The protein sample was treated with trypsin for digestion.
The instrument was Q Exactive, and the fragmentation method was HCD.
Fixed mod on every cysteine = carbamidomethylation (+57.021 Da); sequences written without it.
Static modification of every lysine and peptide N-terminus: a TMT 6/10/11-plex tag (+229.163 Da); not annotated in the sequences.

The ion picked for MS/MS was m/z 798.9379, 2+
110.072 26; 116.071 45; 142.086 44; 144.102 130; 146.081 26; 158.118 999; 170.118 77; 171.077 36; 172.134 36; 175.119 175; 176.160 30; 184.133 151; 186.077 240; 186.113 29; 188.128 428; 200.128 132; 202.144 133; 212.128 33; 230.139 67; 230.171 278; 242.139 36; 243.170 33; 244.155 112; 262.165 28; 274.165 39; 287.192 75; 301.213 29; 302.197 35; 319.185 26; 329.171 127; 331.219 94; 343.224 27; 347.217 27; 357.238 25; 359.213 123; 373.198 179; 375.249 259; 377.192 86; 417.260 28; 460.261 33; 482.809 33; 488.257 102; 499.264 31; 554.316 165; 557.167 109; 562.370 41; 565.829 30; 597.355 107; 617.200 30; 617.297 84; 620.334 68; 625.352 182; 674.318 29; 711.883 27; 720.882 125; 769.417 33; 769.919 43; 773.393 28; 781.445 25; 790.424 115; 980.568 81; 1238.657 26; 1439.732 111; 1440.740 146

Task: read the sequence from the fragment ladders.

The neutral mass calculated from the precursor m/z 798.9379 and charge 2+ is 1595.861 Da.

y-ion series, C-terminus onward, starting at 19.018 (water plus a proton):
y1 175.119: +156.101 = R
y ion 980.568: +805.449 = unidentified residues
y ion 1238.657: +258.089 = maybe E + E
Last y ion to whole peptide (MH+): 358.21 = E with the terminal +229.16

b series (read from the N-terminus; start 1.007, a proton):
b1 359.213: +358.206 = E with the terminal +229.16
b2 488.257: +129.044 = E
b3 617.297: +129.040 = E
b4 674.318: +57.021 = G
b5 773.393: +99.075 = V

Joining the ladders at b 773.393 and y 175.119: 649.36 = unidentified residues

Result: EEEGV<gap 649.36>R, incomplete where a mass is shown.

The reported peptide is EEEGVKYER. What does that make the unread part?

649.36 = K[TMT6plex]YE (calculated 649.364)
The peptide's calculated mass is 1595.856 Da.

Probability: 99%
Ions assigned: y1 (175.12), cleaved tag (230.17), a1 (331.22), b1 (359.21), a2 (460.26), b2 (488.26), b6^2 (565.83), b3 (617.30), b4 (674.32), b8^2 (711.88), b5 (773.39), prec-NH3^2 (790.42), y6 (980.57), y8 (1238.66)